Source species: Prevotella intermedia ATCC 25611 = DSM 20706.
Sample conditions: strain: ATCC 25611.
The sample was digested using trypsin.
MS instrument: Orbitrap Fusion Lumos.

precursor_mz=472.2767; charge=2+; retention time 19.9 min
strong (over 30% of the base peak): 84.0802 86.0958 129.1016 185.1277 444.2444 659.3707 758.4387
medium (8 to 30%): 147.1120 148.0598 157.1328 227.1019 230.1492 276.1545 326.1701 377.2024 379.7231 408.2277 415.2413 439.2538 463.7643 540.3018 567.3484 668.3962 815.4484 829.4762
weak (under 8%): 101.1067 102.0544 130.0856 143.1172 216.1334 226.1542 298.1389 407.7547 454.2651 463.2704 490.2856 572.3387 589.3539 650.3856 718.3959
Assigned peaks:
84.0802	imm. K-NH3
86.0958	imm. L/I
101.1067	a1
102.0544	imm. E
148.0598	y1
226.1542	b2
276.1545	y2
326.1701	internal-PEV
377.2024	y3
408.2277	y7(2+)
439.2538	internal-PEVI
454.2651	b4
463.2704	prec-H2O(2+)
463.7643	prec-NH3(2+)
490.2856	y4
540.3018	internal-PEVIT
567.3484	b5
589.3539	y5
650.3856	b6-H2O
668.3962	b6
718.3959	y6
815.4484	y7
Plausible peptides:
1. KPEVITKE (prob. 0.99)
Modifications: none
Explained intensity: 46%
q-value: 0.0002
Observed mass: 942.539 Da
Order not shown by the fragments: none